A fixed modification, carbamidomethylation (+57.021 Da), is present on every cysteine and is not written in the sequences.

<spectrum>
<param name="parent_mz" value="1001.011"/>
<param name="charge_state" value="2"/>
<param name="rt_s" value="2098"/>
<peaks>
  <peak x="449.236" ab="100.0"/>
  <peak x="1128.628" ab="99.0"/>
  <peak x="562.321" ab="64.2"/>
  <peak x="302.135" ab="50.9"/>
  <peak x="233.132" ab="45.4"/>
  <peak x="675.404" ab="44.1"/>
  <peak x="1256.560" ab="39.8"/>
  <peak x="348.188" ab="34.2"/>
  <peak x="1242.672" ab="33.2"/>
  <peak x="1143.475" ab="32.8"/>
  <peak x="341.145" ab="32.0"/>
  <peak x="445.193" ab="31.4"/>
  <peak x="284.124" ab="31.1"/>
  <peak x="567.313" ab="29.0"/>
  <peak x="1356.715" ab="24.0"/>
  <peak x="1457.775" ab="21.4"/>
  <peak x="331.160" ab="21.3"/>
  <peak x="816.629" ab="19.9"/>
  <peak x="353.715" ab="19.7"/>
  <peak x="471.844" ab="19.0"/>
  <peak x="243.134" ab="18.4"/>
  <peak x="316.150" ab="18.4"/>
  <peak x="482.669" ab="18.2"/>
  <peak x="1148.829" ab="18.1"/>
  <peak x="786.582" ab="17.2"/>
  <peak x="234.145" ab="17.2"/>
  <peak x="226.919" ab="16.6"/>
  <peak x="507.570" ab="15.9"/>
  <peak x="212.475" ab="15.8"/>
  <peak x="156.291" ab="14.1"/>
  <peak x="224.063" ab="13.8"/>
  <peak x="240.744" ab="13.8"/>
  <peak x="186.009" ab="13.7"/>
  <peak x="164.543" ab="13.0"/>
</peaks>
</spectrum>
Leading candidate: VSDLETNNPDQILITNSK
Confidence in the match: secure
Share of listed intensity explained: 66%
Bond coverage: 10 of 17
Order not fixed by the main ion series: V1-D3, L4-E5, P9-I12, S17-K18
Peak identities: 234.15 -> y2, 243.13 -> LE internal, 284.12 -> b3-H2O, 302.14 -> b3, 316.15 -> SDL internal, 331.16 -> y3-NH3, 341.15 -> PDQ internal, 348.19 -> y3, 445.19 -> SDLE internal, 449.24 -> y4, 562.32 -> y5, 567.31 -> PDQIL internal, 675.40 -> y6, 1128.63 -> y10, 1242.67 -> y11, 1356.72 -> y12, 1457.78 -> y13

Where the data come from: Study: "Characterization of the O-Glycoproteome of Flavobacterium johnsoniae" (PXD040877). Sample organism: Flavobacterium johnsoniae UW101. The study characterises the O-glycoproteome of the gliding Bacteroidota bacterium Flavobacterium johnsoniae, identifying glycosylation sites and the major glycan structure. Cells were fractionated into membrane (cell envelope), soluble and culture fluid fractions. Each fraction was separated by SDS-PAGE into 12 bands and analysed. Digestion enzyme: trypsin. Spectrometer: Orbitrap Fusion Lumos.